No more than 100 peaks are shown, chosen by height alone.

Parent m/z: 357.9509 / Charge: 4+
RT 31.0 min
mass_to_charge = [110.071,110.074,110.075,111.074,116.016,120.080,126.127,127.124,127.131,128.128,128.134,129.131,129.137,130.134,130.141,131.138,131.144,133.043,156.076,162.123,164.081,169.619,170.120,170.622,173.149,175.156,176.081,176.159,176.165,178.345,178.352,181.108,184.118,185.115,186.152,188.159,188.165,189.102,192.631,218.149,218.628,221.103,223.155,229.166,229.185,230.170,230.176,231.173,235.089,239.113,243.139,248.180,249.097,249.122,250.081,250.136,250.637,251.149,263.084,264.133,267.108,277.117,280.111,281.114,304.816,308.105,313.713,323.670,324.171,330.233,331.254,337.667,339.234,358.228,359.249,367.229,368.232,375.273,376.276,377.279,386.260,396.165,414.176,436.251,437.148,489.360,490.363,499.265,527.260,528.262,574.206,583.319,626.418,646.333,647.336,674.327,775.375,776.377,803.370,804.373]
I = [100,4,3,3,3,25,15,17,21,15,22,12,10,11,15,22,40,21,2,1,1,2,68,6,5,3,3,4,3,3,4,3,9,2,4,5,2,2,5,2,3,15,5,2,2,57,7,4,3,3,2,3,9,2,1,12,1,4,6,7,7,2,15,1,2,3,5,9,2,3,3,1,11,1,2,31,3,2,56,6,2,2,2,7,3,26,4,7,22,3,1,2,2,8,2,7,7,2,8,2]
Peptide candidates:
1. (+229.16)-HC(+57.02)FEHLK(+229.16) (0.99)
Mods: a TMT 6/10/11-plex tag on the N-terminus, carbamidomethylation on C2 and a TMT 6/10/11-plex tag on K7 | Molecular formula: C59[13C]8H103N15[15N]2O15S | Intensity explained: 75% | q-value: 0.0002 | Species: Mus musculus | Precursor neutral mass: 1427.774 Da | Order not shown by the fragments: none
Peaks accounted for: 376.276 (y1+), 489.360 (y2+), 626.418 (y3+), 313.713 (y3++), 367.229 (b1+), 184.118 (b1++), 527.260 (b2+), 264.133 (b2++), 674.327 (b3+), 337.667 (b3++), 803.370 (b4+), 339.234 (a1+), 499.265 (a2+), 646.333 (a3+), 775.375 (a4+), 223.155 (int HL-CO), 239.113 (int EH-CO), 249.097 (int EH-H2O), 249.122 (int FE-CO), 251.149 (int HL), 267.108 (int EH), 277.117 (int FE), 280.111 (int C(+57.02)F-CO), 308.105 (int C(+57.02)F), 396.165 (int FEH-H2O), 414.176 (int FEH), 437.148 (int C(+57.02)FE), 574.206 (int C(+57.02)FEH), 110.071 (immonium H), 120.080 (immonium F), 133.043 (immonium C(cam)), 230.170 (whole tag), 126.127 (tag reporter), 127.124 (tag reporter), 127.131 (tag reporter), 128.128 (tag reporter), 128.134 (tag reporter), 129.131 (tag reporter), 129.137 (tag reporter), 130.134 (tag reporter), 130.141 (tag reporter), 131.138 (tag reporter), 131.144 (tag reporter), 111.074 (immonium H 13C), 231.173 (whole tag 13C), 281.114 (int C(+57.02)F-CO 13C), 368.232 (b1+ 13C), 377.279 (y1+ 13C), 490.363 (y2+ 13C), 528.262 (b2+ 13C), 647.336 (a3+ 13C), 776.377 (a4+ 13C), 804.373 (b4+ 13C)

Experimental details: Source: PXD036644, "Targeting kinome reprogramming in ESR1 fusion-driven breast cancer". Species in the dataset: Homo sapiens and Mus musculus. Cryo-pulverized tumors lysed in 8M urea, LysC/trypsin digested, TMT11 labelled, high-pH RP fractionated (96 to 25 fractions); Fe-NTA phosphopeptide enrichment; Easy-nLC 1200 with Orbitrap Fusion Lumos, HCD. Conditions of this sample: material: patient-derived xenograft tumor; clinical group: ER-positive breast cancer; fraction: 05. The digestion used trypsin. Fragmentation type: HCD.